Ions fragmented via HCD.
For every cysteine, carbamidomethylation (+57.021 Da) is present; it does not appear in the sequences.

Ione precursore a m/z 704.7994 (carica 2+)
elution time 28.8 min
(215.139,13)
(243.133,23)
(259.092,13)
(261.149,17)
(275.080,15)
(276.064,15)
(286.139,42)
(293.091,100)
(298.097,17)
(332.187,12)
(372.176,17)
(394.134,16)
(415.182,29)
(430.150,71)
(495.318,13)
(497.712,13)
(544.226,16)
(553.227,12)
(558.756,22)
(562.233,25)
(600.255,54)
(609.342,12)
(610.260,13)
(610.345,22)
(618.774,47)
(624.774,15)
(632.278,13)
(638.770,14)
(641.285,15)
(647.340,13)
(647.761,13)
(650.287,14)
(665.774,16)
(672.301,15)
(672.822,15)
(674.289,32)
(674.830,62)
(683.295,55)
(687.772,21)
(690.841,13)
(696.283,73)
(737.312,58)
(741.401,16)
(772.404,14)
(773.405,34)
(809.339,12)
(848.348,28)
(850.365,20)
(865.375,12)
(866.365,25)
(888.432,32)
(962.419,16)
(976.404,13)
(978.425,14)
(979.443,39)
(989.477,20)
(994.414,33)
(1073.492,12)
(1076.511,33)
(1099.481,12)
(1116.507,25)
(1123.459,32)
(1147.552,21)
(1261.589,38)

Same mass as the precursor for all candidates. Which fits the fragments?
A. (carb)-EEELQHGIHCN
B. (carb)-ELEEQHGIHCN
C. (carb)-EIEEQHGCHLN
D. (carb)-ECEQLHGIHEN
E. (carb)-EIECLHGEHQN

(carb)-ELEEQHGIHCN, listed as B. Looking at matched b and y ions, we get 13 for A, 19 for B, 14 for C, 3 for D and 8 for E.

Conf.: 99%
Ion assignments: 215.139 (internal-LE-CO); 243.133 (internal-LE); 259.092 (internal-EE); 275.080 (y2-H2O+); 276.064 (y2-NH3+); 286.139 (b2+); 293.091 (y2+); 298.097 (internal-HC); 372.176 (internal-LEE); 415.182 (b3+); 430.150 (y3+); 497.712 (y8++); 544.226 (b4+); 553.227 (y9-H2O++); 558.756 (b9++); 562.233 (y9++); 600.255 (y5+); 610.260 (y10-NH3++); 618.774 (y10++); 638.770 (b10++); 696.283 (parent-NH3++); 737.312 (y6+); 809.339 (b6+); 848.348 (b7-H2O+); 865.375 (y7+); 866.365 (b7+); 962.419 (b8-NH3+); 976.404 (y8-H2O+); 979.443 (b8+); 994.414 (y8+); 1099.481 (b9-NH3+); 1116.507 (b9+); 1123.459 (y9+)